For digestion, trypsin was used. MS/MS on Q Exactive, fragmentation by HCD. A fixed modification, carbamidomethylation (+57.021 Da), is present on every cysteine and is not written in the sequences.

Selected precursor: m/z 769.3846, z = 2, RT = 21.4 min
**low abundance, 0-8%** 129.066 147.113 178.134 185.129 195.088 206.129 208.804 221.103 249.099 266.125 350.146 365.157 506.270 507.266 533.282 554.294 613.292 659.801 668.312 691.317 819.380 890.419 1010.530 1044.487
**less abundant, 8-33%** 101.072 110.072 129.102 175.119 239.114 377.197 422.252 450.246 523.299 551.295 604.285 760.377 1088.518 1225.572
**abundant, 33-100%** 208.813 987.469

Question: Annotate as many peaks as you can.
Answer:
- 175.119: y1+ +R
- 377.197: y3+ +AM
- 691.317: y6+ +QAD
- 819.380: y7+ +Q
- 890.419: y8+ +A
- 987.469: y9+ +P
- 1088.518: y10+ +T
- 1225.572: y11+ +H
- 613.292: y11++
- 185.129: b2+ +LA
- 450.246: b4+ +QH
- 551.295: b5+ +T
- 604.285: y11-H2O++
- 668.312: y12-H2O++
- 533.282: b5-H2O+
- 422.252: a4+
- 523.299: a5+
- 760.377: p-H2O++
- 221.103: int HT-H2O
- 239.114: int HT
- 266.125: int QH
- 101.072: Q immonium
- 110.072: H immonium

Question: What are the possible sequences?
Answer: LAQHTPAQQADAMR
Confidence: 0.99

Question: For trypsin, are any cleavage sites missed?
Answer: Missed sites: 0.